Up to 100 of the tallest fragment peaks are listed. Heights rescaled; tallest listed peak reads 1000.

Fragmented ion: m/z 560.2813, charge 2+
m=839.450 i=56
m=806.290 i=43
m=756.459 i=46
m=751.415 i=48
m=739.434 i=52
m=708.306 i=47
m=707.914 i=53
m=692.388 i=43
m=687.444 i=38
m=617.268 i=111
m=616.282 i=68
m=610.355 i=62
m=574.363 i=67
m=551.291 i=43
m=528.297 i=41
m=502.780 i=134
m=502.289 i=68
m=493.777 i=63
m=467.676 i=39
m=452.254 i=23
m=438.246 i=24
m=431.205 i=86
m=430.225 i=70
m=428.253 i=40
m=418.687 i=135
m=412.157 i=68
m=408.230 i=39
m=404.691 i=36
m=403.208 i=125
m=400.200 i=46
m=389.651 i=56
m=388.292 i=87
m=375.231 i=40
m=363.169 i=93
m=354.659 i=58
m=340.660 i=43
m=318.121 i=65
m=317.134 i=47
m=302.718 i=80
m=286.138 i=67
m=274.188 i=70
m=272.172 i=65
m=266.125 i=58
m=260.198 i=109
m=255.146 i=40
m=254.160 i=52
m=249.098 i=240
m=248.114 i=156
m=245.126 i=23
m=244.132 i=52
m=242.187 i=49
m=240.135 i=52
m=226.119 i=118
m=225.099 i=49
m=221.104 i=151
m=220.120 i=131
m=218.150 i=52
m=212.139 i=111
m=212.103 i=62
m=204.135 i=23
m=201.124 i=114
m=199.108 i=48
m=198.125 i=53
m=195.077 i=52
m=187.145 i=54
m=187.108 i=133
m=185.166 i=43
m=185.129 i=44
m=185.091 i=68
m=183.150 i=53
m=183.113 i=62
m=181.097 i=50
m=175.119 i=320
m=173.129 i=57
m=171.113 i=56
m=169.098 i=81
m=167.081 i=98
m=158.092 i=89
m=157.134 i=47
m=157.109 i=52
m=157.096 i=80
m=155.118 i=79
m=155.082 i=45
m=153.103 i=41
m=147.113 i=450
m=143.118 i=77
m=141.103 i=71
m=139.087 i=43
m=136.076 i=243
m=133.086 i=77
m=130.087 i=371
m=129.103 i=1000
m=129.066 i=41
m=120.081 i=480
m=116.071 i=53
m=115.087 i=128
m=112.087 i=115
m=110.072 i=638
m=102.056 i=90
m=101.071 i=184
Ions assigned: y1 147.113 | y2 260.198 | y3 388.292 | y5 574.363 | y6 687.444 | b2 266.125 | y1-H2O 129.103 | y1-NH3 130.087 | y2-H2O 242.187 | y7-H3PO4 756.459 | b2-H2O 248.114 | b2-NH3 249.098 | b8-H3PO4 2+ 438.246 | a1 101.071 | LADK internal 428.253 | H immonium 110.072
Hits: {"QHS(+79.97)LADKLK": 0.99}
Explained intensity: 36%; Cleavages seen: 6 of 8; Protein: Uncharacterized protein (NCU07503, Q7SG39); Position in protein: 139-147; Species: Neurospora crassa; Observed mass: 1118.548 Da; Order taken from the database: Q1-H2, A5-D6

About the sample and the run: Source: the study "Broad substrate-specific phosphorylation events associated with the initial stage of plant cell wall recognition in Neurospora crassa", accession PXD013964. The origin of the sample is Neurospora crassa. Sample details: strain: FGSC 2489; genotype: wild type; medium: Vogel's salts, pre-grown on 2% sucrose; treatment: D-glucose; dose: 2 mM; time: 2 minute; extract: IMAC phosphopeptide enrichment. Digestion: trypsin. Mass spectrometer: Q Exactive.